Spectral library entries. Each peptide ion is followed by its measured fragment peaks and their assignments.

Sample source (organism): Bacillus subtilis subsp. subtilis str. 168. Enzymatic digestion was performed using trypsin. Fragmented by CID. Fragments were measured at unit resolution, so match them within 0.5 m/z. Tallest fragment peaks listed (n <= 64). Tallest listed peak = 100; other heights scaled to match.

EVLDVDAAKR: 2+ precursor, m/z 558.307
169.18|2
175.12|2
197.12|3
199.14|2
201.13|3 "a2"
211.04|2
213.15|1
229.04|4 "b2"
276.10|14
312.20|2
324.14|2 "b3-H2O"
326.12|13
330.21|7 "y6^2"
342.36|1
344.25|4
362.16|3
374.21|2
382.04|1
387.65|2
388.25|1
393.17|2
397.20|2
409.29|4
425.19|5
426.23|1
427.19|13 "y4-H2O"
428.33|1
436.72|1
439.21|5 "b4-H2O"
440.21|2 "b4-H2O 13C"
443.26|2
444.33|23 "y8^2"
445.36|11 "y4"
446.25|1 "y4 13C"
457.00|3
458.26|5
464.42|2
476.40|2
483.91|3
493.68|4
494.38|2
499.44|1
502.28|3
512.36|1
522.31|4
526.31|1
538.17|2
540.16|19
541.13|6
543.36|2
549.39|100 "parent-H2O^2"
550.38|2
648.36|3
657.77|1
659.42|10 "y6"
660.48|3 "y6 13C"
739.51|4
761.50|3
774.41|13 "y7"
775.55|3 "y7 13C"
841.44|20
887.54|9 "y8"
888.57|2 "y8 13C"
890.59|3
Confidence: 99%

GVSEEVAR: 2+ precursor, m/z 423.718
129.11|6 "a2"
157.03|10 "b2"
166.01|2
175.08|3 "y1"
181.06|3
187.07|2
199.14|2
216.10|11 "a3"
217.10|2
221.16|2
244.07|4 "b3"
246.09|6 "y2"
249.09|7
277.24|3
311.22|3
336.75|9 "y6-H2O^2"
344.38|6
345.53|28 "y3 or y6^2"
346.29|5
349.11|2
355.26|3 "b4-H2O"
363.28|4
372.01|4
373.09|3
374.80|3
380.55|3
389.10|2
392.21|3
395.26|5
396.35|3
397.62|7
401.49|3
405.34|17
406.35|25
407.34|4
411.92|2
414.58|100 "parent-H2O^2"
415.40|43
417.25|5
474.24|11 "y4"
476.27|6
485.31|3
502.15|3 "b5"
511.85|3
513.13|2
520.09|2
529.09|2
560.74|2
570.04|6
575.34|3
597.40|3
601.34|5 "b6"
602.32|4
603.32|8 "y5"
618.43|2
632.35|53
633.39|2
662.44|2
672.43|5
690.36|67 "y6"
691.36|8 "y6 13C"
700.43|2
714.43|2
748.33|2
Confidence: 99%

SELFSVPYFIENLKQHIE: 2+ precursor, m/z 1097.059
385.12|6
498.22|15
499.11|5
636.06|4 "y10^2"
645.35|8 "b6-H2O"
646.39|6
654.44|4 "y5"
758.30|5
766.11|20 "y12^2"
766.87|5
815.70|10 "y13^2"
858.94|6
881.42|5 "y7"
882.57|4
914.98|4
932.72|8 "y15^2"
953.33|6
958.54|5
966.87|11
967.67|15
989.16|5 "y16^2"
990.13|6
1006.59|6
1009.42|4
1010.34|22 "y8"
1014.87|10
1015.98|5
1023.93|39 "b17^2"
1024.71|12
1042.20|6
1061.20|4
1062.21|4
1063.73|5
1064.59|5
1078.92|6
1079.90|8
1081.49|5
1082.83|5
1083.94|5
1123.68|4 "y9"
1124.79|4
1193.17|4
1199.28|6
1218.47|12
1231.38|8
1267.17|4
1270.83|9 "y10"
1271.90|10
1281.82|4
1312.92|4
1362.29|4
1383.86|10
1384.95|6
1412.11|5
1433.80|4 "y11"
1514.11|6
1515.09|5
1520.53|6
1530.90|100 "y12"
1531.90|84 "y12 13C"
1532.92|39
1534.00|11
1539.98|4 "b13"
1630.20|4
Confidence: 99%

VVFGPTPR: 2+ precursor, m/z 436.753
171.09|16 "a2"
199.06|23 "b2"
200.25|1
201.16|1
215.08|1
235.82|3 "y4^2"
288.24|1
301.09|3
328.84|1
337.64|21 "y6^2"
338.25|7
346.20|6 "b3"
355.26|1
375.27|2
401.34|3
402.49|1
403.31|10 "b4"
404.30|1 "b4 13C"
413.44|1
414.71|2
415.32|1
418.57|1
419.22|3
420.38|2
427.66|9 "parent-H2O^2"
428.36|2
467.82|4
470.28|21 "y4"
471.22|3 "y4 13C"
504.70|1
510.56|1
527.33|18 "y5"
528.36|3 "y5 13C"
535.89|1
545.64|1
548.53|1
554.72|2
555.32|1
590.26|1
601.43|2 "b6"
656.37|1
657.37|2
658.44|1
672.40|3
674.43|100 "y6"
675.44|19 "y6 13C"
689.46|3
692.44|2
Confidence: 98%